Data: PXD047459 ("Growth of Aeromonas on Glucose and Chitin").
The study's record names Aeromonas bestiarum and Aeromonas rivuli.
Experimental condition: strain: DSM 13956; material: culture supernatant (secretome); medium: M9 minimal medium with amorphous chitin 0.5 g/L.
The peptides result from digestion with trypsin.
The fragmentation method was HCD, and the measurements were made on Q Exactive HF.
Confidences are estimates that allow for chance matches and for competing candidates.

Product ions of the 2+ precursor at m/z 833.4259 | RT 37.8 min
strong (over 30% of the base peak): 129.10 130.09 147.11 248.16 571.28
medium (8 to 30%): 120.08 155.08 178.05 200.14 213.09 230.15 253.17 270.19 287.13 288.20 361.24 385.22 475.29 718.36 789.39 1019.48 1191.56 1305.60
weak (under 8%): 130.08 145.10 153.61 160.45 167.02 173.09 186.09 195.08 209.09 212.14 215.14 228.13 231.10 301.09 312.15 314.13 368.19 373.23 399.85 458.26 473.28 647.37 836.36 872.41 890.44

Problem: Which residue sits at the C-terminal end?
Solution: K, lysine.

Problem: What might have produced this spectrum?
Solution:
* IRDADFATETANLTK [0.99]

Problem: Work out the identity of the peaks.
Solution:
147.11	y1
248.16	y2
361.24	y3
475.29	y4
647.37	y6
270.19	b2
385.22	b3
571.28	b5
718.36	b6
789.39	b7
890.44	b8
1019.48	b9
1191.56	b11
1305.60	b12
129.10	y1-H2O
130.09	y1-NH3
230.15	y2-H2O
458.26	y4-NH3
253.17	b2-NH3
368.19	b3-NH3
145.10	int(AT-CO)
155.08	int(AT-H2O)
173.09	int(AT)
186.09	int(AN)
200.14	int(NL-CO)
213.09	int(TE-H2O)
215.14	int(LT)
228.13	int(NL)
231.10	int(TE)
287.13	int(TAN)
120.08	Imm-F

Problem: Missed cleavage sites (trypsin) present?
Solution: 1 in total, after R2.

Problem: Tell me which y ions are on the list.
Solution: y1, y2, y3, y4 and y6.

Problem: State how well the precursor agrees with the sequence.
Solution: theoretical_mz=833.4258; error=+0.2 ppm.

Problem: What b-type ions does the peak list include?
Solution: b2, b3, b5, b6, b7, b8, b9, b11 and b12.